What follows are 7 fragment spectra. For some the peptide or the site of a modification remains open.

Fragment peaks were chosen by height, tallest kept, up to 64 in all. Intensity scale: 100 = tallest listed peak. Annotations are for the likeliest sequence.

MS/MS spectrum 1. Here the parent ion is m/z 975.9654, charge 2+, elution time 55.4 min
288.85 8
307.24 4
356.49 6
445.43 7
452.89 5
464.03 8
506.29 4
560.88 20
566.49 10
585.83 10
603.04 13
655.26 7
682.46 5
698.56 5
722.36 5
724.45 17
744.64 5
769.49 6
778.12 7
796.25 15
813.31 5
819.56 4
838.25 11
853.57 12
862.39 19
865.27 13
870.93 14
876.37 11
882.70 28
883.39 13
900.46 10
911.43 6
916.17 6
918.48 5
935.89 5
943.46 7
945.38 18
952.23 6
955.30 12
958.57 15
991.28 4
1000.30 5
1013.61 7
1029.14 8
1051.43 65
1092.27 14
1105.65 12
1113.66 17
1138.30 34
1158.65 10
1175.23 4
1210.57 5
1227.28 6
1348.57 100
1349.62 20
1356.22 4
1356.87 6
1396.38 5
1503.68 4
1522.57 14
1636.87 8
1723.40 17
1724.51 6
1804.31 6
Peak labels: 724.45 y(6), 1051.43 y(9), 1138.30 y(10), 1348.57 y(12), 1522.57 y(13), 1723.40 y(15), 862.39 y(15)²⁺, 603.04 b(5), 813.31 b(7), 900.46 b(8), 1227.28 b(11), 1503.68 b(13), 796.25 b(7)-NH3, 883.39 b(8)-NH3, 1210.57 b(11)-NH3, 560.88 y(10)-H2O²⁺ or y(5), 1349.62 y(12) iso1, 1724.51 y(15) iso1
Peptide candidates:
#1 VQSNC[+71.0371]PLSPTEYLGEDK (probable, 90%)

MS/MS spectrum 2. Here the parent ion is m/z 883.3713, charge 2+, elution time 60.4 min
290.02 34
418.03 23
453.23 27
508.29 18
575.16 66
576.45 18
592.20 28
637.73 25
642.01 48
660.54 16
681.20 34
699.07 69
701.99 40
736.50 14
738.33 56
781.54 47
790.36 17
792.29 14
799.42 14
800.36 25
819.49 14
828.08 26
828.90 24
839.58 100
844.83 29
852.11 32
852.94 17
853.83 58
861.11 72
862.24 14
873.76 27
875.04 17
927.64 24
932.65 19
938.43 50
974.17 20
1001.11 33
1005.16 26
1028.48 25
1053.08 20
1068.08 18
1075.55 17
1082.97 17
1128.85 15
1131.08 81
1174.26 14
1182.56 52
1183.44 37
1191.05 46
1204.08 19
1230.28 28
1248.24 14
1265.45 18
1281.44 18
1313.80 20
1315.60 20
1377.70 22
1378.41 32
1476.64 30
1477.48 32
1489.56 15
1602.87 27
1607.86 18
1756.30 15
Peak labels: 575.16 y(5), 738.33 y(6), 839.58 y(7), 938.43 y(8), 1182.56 y(10), 1313.80 y(11), 1476.64 y(12), 290.02 b(2), 453.23 b(3), 699.07 b(5), 828.08 b(6), 1028.48 b(8), 1248.24 b(10), 1377.70 b(11), 681.20 b(5)-H2O, 1230.28 b(10)-H2O, 800.36 a(6), 1183.44 y(10) iso1, 1477.48 y(12) iso1
Peptide candidates:
#1 C[+71.0371]DYMDEVTYGELEK (probable, 90%)

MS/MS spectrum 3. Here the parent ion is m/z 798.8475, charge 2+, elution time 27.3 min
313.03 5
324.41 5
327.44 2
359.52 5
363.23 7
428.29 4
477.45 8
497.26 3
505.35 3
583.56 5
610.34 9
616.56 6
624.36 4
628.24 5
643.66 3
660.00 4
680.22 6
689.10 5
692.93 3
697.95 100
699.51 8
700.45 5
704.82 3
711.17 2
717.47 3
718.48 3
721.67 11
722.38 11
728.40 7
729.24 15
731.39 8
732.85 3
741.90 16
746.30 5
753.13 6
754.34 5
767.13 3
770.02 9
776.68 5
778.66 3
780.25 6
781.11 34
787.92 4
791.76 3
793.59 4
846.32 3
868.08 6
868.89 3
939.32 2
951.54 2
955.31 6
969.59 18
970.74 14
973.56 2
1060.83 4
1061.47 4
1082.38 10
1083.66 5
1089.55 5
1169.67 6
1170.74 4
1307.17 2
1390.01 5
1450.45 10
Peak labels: 363.23 y(3), 624.36 y(5), 753.13 y(6), 969.59 y(8), 1082.38 y(9), 697.95 y(12)²⁺, 428.29 b(4), 628.24 b(6), 729.24 b(7), 1450.45 b(13), 497.26 b(5)-H2O, 610.34 b(6)-H2O, 711.17 b(7)-H2O, 955.31 b(9)-H2O, 970.74 y(8) iso1
Peptide candidates:
#1 DSPQSLTDESC[+71.0371]SEK (probable, 90%)

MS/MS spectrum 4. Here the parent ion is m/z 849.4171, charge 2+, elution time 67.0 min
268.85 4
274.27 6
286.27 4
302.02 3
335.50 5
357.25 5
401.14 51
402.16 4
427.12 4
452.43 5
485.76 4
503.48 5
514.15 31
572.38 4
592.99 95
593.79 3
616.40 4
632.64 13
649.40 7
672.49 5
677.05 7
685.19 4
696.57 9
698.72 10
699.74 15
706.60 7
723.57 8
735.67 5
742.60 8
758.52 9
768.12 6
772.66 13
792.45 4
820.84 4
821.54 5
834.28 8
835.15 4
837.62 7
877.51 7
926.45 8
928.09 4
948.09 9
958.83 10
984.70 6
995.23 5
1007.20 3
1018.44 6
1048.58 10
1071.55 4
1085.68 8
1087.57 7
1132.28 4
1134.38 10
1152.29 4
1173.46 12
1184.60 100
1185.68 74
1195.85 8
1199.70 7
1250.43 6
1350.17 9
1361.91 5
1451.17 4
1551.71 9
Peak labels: 616.40 y(5), 877.51 y(7), 1087.57 y(9), 1184.60 y(10), 592.99 y(10)²⁺, 649.40 y(11)²⁺, 698.72 y(12)²⁺, 302.02 b(2), 401.14 b(3), 514.15 b(4), 821.54 b(7), 1551.71 b(13), 274.27 a(2), 402.16 b(3) iso1, 1185.68 y(10) iso1
Peptide candidates:
#1 DWVIPPISC[+71.0371]PENEK (probable, 90%)

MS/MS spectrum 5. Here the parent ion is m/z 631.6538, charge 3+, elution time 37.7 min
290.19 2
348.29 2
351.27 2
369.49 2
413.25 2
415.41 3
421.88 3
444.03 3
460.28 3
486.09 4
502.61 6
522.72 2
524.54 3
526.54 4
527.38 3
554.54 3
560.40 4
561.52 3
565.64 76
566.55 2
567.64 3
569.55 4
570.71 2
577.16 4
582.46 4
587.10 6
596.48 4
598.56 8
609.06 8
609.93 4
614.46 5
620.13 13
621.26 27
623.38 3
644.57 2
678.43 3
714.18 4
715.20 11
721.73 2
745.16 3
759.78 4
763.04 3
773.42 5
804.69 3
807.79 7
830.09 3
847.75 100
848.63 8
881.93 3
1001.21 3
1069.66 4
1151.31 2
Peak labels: 847.75 y(16)²⁺, 565.64 b(11)²⁺, 609.06 b(12)²⁺
Peptide candidates:
#1 TPSLSSLNSQDSSIEISK (possible, 60%)
#2 something else (possible, 40%)

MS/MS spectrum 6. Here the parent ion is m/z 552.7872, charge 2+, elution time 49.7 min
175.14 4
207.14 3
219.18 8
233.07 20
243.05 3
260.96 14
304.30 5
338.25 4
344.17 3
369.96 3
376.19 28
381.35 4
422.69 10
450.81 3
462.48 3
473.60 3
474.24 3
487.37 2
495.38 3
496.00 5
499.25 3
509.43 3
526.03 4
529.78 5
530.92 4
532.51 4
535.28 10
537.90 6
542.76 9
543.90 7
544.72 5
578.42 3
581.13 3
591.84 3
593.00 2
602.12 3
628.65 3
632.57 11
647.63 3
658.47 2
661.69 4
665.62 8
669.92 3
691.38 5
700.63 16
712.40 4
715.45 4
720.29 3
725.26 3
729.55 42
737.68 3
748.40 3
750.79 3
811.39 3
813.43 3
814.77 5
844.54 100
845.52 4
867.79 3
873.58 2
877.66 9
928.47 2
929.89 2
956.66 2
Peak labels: 175.14 y(1), 304.30 y(2), 632.57 y(5), 729.55 y(6), 844.54 y(7), 422.69 y(7)²⁺, 376.19 b(3), 233.07 a(2), 845.52 y(7) iso1
Peptide candidates:
#1 FLDPNTLER (likely, 70%)
#2 something else (unlikely, 30%)

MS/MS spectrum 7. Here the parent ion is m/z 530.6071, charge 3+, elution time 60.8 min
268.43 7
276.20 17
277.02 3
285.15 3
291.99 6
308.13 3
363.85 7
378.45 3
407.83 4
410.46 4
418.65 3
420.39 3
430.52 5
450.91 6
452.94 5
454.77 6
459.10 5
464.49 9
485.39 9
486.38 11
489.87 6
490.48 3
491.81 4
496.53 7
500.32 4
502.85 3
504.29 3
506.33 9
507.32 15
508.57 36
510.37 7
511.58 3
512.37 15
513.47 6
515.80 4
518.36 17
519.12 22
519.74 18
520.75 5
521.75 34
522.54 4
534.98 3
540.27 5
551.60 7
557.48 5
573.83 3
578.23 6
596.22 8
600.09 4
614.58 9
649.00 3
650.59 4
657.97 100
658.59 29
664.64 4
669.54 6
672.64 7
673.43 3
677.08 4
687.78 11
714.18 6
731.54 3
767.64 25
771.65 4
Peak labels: none made
Peptide candidates: not identified

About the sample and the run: Derived from Homo sapiens. Enzymatic digestion was performed using trypsin. Data were collected with CID fragmentation on LTQ Orbitrap. Fragment m/z values are accurate only to about 0.5.